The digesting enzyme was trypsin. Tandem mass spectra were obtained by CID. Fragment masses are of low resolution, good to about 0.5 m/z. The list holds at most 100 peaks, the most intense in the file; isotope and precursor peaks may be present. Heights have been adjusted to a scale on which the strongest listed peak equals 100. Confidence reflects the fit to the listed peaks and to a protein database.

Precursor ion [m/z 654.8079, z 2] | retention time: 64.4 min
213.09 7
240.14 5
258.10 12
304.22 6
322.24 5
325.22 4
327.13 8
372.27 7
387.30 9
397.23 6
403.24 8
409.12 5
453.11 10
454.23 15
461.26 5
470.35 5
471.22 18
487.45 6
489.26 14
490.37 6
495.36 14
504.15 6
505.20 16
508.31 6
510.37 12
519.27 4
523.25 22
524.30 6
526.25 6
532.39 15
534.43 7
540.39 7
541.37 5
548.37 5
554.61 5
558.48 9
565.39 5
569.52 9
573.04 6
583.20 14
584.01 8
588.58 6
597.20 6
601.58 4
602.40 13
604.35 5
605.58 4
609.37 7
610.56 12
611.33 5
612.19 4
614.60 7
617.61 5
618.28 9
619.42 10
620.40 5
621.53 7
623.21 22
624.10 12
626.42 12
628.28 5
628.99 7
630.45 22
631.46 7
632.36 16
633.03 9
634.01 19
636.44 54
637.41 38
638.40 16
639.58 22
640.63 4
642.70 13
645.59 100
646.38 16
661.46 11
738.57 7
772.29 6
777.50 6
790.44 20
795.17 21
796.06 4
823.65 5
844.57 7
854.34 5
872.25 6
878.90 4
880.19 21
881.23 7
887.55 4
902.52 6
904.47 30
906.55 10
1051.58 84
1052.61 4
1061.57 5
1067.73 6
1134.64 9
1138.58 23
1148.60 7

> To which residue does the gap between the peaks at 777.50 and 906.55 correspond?
The spacing comes out at 129.05. That corresponds to glutamate (E), residue mass 129.04.

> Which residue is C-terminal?
R, that is, arginine.

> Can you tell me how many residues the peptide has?
Length: 10 residues.

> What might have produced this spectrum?
  (+57.02)-LSFNEEEVER: high

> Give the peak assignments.
304.22,y2
403.24,y3
532.39,y4
661.46,y5
790.44,y6
904.47,y7
1051.58,y8
1138.58,y9
258.10,b2
519.27,b4
777.50,b6
906.55,b7
1134.64,b9
240.14,b2-H2O
387.30,b3-H2O
630.45,b5-H2O
645.59,p-H2O^2
1052.61,y8+i

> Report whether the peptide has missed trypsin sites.
No missed sites.

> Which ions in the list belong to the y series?
y2, y3, y4, y5, y6, y7, y8 and y9.

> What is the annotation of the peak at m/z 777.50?
The ion observed at m/z 777.50 is b6. It represents the first 6 residues (LSFNEE), charge 1+.